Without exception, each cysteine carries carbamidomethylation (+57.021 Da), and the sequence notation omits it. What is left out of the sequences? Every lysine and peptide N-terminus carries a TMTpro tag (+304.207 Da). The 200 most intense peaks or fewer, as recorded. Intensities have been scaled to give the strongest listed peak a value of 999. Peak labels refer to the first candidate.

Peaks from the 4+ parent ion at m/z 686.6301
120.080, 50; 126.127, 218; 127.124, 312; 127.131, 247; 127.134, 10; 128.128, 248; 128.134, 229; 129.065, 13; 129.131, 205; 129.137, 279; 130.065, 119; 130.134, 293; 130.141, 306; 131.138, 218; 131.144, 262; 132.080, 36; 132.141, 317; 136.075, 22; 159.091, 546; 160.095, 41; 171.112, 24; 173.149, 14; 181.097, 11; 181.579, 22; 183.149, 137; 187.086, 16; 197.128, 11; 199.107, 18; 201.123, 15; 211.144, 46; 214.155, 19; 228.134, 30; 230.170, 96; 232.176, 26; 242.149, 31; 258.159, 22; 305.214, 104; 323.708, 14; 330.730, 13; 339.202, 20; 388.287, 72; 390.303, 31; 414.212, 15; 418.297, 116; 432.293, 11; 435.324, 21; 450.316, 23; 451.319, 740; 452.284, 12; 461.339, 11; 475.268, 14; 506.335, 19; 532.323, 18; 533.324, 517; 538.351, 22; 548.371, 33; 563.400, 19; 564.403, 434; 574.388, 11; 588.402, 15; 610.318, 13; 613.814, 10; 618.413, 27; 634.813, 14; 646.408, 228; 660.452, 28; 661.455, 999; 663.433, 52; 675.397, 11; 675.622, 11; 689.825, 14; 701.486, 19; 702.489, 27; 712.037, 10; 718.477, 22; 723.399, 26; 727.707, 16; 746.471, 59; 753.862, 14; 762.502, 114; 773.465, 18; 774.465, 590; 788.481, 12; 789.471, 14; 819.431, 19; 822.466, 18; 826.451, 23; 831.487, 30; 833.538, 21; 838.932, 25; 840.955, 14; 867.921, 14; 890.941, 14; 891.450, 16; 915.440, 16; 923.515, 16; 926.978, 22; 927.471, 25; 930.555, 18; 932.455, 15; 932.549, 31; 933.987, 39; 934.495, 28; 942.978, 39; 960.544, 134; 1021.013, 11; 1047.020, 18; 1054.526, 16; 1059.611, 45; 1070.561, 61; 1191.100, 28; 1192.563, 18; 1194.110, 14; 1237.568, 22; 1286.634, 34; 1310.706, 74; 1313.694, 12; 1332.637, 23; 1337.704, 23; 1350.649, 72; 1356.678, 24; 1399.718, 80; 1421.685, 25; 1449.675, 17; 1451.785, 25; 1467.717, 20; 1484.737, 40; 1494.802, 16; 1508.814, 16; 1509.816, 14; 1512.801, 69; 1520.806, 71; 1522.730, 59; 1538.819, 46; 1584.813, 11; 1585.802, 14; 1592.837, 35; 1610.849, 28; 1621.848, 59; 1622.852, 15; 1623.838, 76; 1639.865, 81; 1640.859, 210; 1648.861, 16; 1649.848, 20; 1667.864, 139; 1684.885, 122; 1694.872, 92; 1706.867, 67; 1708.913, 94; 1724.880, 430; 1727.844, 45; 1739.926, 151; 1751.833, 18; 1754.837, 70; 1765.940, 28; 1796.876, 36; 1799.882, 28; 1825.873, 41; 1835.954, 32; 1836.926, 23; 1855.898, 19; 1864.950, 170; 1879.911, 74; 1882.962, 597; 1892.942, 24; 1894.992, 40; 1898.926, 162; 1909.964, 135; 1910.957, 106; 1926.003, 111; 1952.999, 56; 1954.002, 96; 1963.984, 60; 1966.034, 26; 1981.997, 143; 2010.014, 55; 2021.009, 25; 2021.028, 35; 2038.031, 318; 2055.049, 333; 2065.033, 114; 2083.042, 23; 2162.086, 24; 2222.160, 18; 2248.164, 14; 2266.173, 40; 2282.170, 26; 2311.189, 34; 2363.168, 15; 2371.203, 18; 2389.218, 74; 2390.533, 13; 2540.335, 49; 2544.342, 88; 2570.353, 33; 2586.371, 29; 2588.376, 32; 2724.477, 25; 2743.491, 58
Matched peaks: 451.319 = y1 +K, 564.403 = y2 +L, 661.455 = y3 +P, 762.502 = y4 +T, 833.538 = y5 +A, 1684.885 = y12, 418.297 = b1 +L, 533.324 = b2 +D, 646.408 = b3 +L, 774.465 = b4 +Q, 960.544 = b5 +W, 1059.611 = b6 +V, 1667.864 = b11, 1724.880 = b12 +G, 1981.997 = b14 +WA, 2083.042 = b15 +T, 1538.819 = y11-H2O, 1765.940 = y13-H2O, 1952.999 = y14-NH3, 1649.848 = b11-H2O, 1706.867 = b12-H2O, 1892.942 = b13-H2O, 1963.984 = b14-H2O, 2065.033 = b15-H2O, 2162.086 = b16-H2O, 390.303 = a1, 618.413 = a3, 746.471 = a4, 932.549 = a5, 1639.865 = a11, 1954.002 = a14, 2055.049 = a15, 2743.491 = prec, 171.112 = internal-TP-CO, 181.097 = internal-TP-H2O, 183.149 = internal-PL-CO, 199.107 = internal-TP, 201.123 = internal-LS, 211.144 = internal-PL, 214.155 = internal-LQ-CO, 228.134 = internal-VQ, 242.149 = internal-LQ, 414.212 = internal-QWV, 159.091 = imm. W, 305.214 = whole tag, 126.127 = reporter, 127.124 = reporter, 127.131 = reporter, 127.134 = reporter, 128.128 = reporter, 128.134 = reporter, 129.131 = reporter, 129.137 = reporter, 130.134 = reporter, 130.141 = reporter, 131.138 = reporter, 131.144 = reporter, 132.141 = reporter, 160.095 = imm. W 13C
Candidate sequences:
1. LDLQWVQILSEGWATPLK and a calcium ion in place of two protons (+37.947 Da), position not fixed by the fragments (probable)
Precursor neutral mass: 2742.491 Da

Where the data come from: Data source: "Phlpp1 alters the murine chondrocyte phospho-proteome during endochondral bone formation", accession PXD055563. The biological source of the sample is Mus musculus. Conditions of this sample: material: chondrocytes; extract: total protein (unenriched); fraction: 11. Digestion was done with trypsin. The instrument in this experiment was Orbitrap Fusion Lumos.